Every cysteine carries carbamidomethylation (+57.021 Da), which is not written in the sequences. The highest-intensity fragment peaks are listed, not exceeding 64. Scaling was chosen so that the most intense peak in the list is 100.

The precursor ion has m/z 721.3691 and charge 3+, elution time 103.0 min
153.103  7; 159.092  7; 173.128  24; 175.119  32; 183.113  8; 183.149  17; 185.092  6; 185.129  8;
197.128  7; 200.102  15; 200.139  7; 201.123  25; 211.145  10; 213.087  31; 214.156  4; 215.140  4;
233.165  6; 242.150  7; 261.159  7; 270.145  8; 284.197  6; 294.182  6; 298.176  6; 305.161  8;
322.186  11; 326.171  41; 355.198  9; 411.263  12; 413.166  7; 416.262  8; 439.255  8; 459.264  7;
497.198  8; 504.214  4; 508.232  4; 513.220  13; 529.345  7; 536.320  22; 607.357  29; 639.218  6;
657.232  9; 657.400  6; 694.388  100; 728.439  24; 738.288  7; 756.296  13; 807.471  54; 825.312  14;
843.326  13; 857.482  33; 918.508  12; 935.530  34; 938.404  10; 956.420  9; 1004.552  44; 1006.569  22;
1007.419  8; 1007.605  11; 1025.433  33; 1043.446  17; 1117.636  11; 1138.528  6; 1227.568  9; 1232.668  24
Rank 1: ETEHCVSLSLAQLSATIFR
Conf.: almost certain, 99%
Also possible: none close
Elemental formula: C93H152N26O31S | Bond coverage: 14 of 18 | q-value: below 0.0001 | From protein: Importin-4 (IPO4, Q8TEX9) | Location: 91-109 | Species: Homo sapiens | Precursor neutral mass: 2161.085 Da | Stretches of unproven order: E1-H4, T16-I17
Fragment matches: int. SL-CO 173.128, y1 175.119, int. SL-H2O 183.113, int. LA 185.129, int. TI-H2O 197.128, int. AQ 200.102, int. SL 201.123, b2-H2O 213.087, int. QL-CO 214.156, int. TI 215.140, int. IF-CO 233.165, int. QL 242.150, int. IF 261.159, y2-NH3 305.161, y2 322.186, b7-H2O^2 413.166, y8-H2O^2 459.264, b4 497.198, b9-H2O^2 513.220, y4 536.320, y5 607.357, b5-H2O 639.218, b5 657.232, y6 694.388, b6-H2O 738.288, b6 756.296, y7 807.471, b7-H2O 825.312, b7 843.326, y8-NH3 918.508, y8 935.530, b8-H2O 938.404, b8 956.420, y9 1006.569, b9-H2O 1025.433, b9 1043.446, b10-H2O 1138.528, b11 1227.568
Looks chimeric with: LPDIFEAQIAGLR/2 at m/z 721.90, with b2 211.145, b3 326.171, y4 416.262, b4 439.255, y5 529.345, y6 657.400, y7 728.439, y8 857.482, y9 1004.552, y10 1117.636, y11 1232.668

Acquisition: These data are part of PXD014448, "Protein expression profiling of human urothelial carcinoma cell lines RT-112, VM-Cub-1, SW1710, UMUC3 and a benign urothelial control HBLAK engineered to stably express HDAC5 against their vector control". Derived from Homo sapiens. The sample: strain: VM-CUB-1; material: cultured cells; genotype: HDAC5 overexpression (lentiviral); health: urothelial carcinoma; medium: DMEM GlutaMAX with 10% fetal calf serum. Peptides were generated by digestion with trypsin. Data were collected with HCD fragmentation on Q Exactive.